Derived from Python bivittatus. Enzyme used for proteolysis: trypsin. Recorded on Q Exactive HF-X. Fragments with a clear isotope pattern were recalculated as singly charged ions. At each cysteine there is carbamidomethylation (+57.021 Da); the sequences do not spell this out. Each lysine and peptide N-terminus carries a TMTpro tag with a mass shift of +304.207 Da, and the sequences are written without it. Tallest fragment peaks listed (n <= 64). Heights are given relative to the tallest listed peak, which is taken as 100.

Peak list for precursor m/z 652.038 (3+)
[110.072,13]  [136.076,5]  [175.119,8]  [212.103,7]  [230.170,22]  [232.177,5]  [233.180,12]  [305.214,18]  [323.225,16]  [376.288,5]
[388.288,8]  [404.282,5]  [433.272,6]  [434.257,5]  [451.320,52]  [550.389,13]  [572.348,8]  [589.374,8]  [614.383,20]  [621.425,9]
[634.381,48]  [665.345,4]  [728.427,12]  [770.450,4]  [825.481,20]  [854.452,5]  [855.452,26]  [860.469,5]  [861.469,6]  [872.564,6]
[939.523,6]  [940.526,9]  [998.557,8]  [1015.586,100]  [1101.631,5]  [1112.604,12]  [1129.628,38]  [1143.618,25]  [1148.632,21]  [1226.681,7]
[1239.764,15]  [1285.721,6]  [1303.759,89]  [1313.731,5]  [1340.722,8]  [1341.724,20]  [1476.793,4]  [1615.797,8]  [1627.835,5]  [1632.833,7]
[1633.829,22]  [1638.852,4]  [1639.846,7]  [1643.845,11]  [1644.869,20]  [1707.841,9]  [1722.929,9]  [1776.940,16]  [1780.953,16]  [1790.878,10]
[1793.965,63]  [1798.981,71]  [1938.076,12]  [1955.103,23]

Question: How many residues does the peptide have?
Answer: It has 11 residues.

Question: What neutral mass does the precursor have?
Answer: 1953.092 Da, calculated as (m/z − 1.00728) × 3.

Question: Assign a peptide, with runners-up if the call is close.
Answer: QRPTIDNPNYK
Confidence in the match: confident

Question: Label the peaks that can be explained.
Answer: b6 at 1015.586, y1 at 451.320, b7 at 1129.628, y2 at 614.383, y4 at 825.481, whole tag at 305.214, y3 at 728.427, b7-NH3 at 1112.604, b2-NH3 at 572.348, b2 at 589.374, b9 at 1340.722, b6-NH3 at 998.557, b8 at 1226.681, y5 at 939.523, b1 at 433.272, Y immonium at 136.076, a7 at 1101.631, b4-NH3 at 770.450